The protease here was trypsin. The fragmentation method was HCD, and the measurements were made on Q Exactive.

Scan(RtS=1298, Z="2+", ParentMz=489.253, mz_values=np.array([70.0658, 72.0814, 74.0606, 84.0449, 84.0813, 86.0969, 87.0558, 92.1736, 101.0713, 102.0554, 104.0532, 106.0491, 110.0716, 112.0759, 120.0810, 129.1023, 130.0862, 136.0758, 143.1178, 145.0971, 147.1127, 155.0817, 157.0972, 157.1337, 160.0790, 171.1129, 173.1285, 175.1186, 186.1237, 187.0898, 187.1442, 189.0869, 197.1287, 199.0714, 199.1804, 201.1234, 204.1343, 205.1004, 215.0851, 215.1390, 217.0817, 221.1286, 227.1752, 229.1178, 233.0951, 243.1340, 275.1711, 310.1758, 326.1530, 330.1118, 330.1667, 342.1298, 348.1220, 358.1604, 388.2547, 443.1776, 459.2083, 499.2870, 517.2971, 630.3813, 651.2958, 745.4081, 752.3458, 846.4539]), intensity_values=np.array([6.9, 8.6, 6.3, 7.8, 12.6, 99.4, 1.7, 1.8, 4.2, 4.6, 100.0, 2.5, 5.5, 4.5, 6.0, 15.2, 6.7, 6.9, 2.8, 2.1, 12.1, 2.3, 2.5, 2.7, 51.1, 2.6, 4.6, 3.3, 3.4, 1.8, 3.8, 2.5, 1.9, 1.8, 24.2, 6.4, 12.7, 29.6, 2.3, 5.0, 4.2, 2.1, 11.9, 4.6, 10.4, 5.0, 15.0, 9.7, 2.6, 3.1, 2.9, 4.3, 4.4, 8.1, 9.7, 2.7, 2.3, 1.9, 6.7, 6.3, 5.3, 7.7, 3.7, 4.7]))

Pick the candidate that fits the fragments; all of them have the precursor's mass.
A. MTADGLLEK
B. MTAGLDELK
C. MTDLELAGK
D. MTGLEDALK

C = MTDLELAGK.

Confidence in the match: very high
Marked peaks: 74.0606 -> imm T | 84.0449 -> imm E-H2O | 84.0813 -> imm K-NH3 | 86.0969 -> imm L/I | 102.0554 -> imm E | 104.0532 -> imm M | 129.1023 -> y1-H2O | 130.0862 -> y1-NH3 | 147.1127 -> y1 | 186.1237 -> y2-H2O | 189.0869 -> TD-CO internal | 199.0714 -> TD-H2O internal | 201.1234 -> DL-CO internal | 204.1343 -> y2 | 205.1004 -> a2 | 215.0851 -> b2-H2O | 215.1390 -> LE-CO internal | 217.0817 -> TD internal | 229.1178 -> DL internal | 233.0951 -> b2 | 243.1340 -> LE internal | 275.1711 -> y3 | 330.1118 -> b3-H2O | 330.1667 -> TDL internal | 348.1220 -> b3 | 358.1604 -> DLE internal | 388.2547 -> y4 | 459.2083 -> TDLE internal | 499.2870 -> y5-H2O | 517.2971 -> y5 | 630.3813 -> y6 | 745.4081 -> y7 | 846.4539 -> y8